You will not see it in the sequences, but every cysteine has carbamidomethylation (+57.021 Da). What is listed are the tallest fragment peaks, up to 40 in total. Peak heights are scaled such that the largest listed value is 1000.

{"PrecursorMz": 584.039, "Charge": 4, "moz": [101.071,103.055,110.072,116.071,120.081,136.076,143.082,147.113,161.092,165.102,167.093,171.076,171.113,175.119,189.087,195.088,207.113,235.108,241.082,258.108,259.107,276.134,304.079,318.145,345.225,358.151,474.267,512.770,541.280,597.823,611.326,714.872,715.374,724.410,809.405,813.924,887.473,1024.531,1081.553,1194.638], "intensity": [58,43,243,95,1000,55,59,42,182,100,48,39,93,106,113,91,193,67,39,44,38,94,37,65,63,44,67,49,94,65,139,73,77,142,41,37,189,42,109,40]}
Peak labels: 101.07 immonium Q, 110.07 immonium H, 120.08 immonium F, 136.08 immonium Y, 161.09 a2, 167.09 internal GH-CO, 171.08 b2-H2O, 171.11 internal LG, 175.12 y1, 189.09 b2, 195.09 internal GH, 207.11 internal SF-CO, 235.11 internal SF, 258.11 internal QE, 276.13 internal FQ, 318.15 b3-H2O, 345.23 y3, 358.15 internal GHY, 474.27 y4, 512.77 y8++, 541.28 y9++, 597.82 y10++, 611.33 y5, 714.87 y12++, 715.37 y12++ M+1, 724.41 y6, 813.92 y14++, 887.47 y7, 1024.53 y8, 1081.55 y9, 1194.64 y10
Best match: TSFQENPTSFLGHYLHEVAR
Probability correct: 0.99
Theoretical neutral mass: 2332.1236 Da
Matched intensity: 88%
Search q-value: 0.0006
Protein's organism: Rattus norvegicus
Observed mass: 2332.127 Da
Cleavage: one end was not made by the enzyme
Stretches of unproven order: T1-S2, F3-N6, P7-T8, S9-F10, V18-A19

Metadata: Source organism: Rattus norvegicus. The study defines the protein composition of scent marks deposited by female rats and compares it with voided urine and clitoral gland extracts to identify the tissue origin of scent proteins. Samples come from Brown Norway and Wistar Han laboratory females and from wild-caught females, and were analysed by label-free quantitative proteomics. The proteins underwent trypsin digestion.